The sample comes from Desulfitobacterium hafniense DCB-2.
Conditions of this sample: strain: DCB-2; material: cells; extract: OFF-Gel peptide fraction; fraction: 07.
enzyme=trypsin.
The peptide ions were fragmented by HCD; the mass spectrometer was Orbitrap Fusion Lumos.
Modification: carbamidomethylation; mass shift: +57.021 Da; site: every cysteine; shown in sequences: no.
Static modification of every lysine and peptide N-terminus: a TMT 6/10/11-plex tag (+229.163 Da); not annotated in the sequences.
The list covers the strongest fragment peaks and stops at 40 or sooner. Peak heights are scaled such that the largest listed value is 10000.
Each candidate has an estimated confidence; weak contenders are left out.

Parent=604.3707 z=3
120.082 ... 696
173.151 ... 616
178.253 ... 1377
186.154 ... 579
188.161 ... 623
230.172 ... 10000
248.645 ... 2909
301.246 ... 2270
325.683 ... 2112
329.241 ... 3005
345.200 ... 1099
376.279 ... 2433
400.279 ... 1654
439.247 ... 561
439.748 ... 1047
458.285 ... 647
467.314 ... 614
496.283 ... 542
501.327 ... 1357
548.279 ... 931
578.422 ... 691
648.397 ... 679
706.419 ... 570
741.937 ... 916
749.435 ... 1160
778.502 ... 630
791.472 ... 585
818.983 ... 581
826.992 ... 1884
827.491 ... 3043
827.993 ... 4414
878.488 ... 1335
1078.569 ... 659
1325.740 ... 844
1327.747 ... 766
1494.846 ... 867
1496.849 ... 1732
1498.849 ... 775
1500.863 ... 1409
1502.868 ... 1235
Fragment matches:
y1 376.279
y4^2+ 467.314
y8^2+ 706.419
y9^2+ 741.937
b1 329.241
b2 400.279
b3 501.327
b4 648.397
b6 878.488
b8 1078.569
a1 301.246
F immonium 120.082
whole tag 230.172
Proposed peptides:
#1 VATFTEAEKK (0.99)
Modifications: only the fixed ones
Formula: C74[13C]12H142N15[15N]3O23
Monoisotopic mass: 1810.0809 Da
Cleavages seen: 7 of 9
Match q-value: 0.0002
Organism: Desulfitobacterium hafniense
Measured neutral mass: 1810.090 Da
Order not shown by the fragments: T5-E6, A7-E8